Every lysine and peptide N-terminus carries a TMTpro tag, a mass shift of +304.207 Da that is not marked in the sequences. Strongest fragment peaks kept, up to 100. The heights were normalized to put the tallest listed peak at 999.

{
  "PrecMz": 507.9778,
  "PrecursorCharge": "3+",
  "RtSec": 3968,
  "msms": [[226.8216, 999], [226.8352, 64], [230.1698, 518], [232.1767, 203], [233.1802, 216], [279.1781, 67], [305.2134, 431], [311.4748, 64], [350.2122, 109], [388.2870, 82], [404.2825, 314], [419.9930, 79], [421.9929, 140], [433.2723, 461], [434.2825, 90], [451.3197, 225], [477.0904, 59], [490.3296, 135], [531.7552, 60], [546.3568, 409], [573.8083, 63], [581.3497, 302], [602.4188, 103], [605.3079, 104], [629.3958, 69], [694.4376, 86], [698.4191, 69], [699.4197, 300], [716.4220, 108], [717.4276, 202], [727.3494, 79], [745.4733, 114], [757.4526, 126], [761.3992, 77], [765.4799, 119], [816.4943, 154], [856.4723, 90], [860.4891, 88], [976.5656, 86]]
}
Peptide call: QLPNALGHLVR, 99%
Modified residues: only the fixed ones; Error: +0.3 ppm; Explained intensity: 29%; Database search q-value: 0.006; Residues the ladder does not order: P3-N4, G7-R11
Identified fragments:
305.2134 cleaved tag
433.2723 b1+
546.3568 b2+
581.3497 y5+
694.4376 y6+
757.4526 b4+
765.4799 y7+
976.5656 y9+

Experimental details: Proteins were proteolysed with trypsin. The data come from Orbitrap Fusion Lumos.